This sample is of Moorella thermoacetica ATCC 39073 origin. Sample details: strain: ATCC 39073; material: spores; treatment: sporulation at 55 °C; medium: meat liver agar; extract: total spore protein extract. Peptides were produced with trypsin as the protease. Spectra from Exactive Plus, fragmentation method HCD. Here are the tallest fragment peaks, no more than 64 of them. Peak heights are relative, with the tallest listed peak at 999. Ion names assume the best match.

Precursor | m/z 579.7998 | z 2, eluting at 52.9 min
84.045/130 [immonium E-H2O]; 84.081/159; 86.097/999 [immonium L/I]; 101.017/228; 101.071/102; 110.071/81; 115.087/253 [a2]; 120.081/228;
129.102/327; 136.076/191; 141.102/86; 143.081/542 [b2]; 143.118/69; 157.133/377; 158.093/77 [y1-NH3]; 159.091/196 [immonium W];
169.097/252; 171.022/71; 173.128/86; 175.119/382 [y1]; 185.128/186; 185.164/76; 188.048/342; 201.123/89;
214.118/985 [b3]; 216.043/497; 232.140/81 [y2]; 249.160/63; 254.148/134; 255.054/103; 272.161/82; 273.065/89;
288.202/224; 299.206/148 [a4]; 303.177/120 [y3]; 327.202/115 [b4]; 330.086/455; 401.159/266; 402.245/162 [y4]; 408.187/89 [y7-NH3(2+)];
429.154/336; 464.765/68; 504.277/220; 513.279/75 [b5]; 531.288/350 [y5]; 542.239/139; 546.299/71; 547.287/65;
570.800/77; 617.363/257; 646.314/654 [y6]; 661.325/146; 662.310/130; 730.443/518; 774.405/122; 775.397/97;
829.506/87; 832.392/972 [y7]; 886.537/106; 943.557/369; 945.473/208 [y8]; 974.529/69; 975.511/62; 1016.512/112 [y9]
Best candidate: AAALWDEVAGR
Reliability: very strong
Modified residues: none
Error: +1.8 ppm
Matched intensity: 46%
Cleavages seen: 9 of 10
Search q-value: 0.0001
Neutral mass: 1157.585 Da
Order not shown by the fragments: none
Another precursor seems to contribute: ALSLLDGNSLR, charge 2, m/z 579.83; its peaks: b2 185.128, b3 272.161, y2 288.202, y5 546.299, y6 661.325, y7 774.405, y9 974.529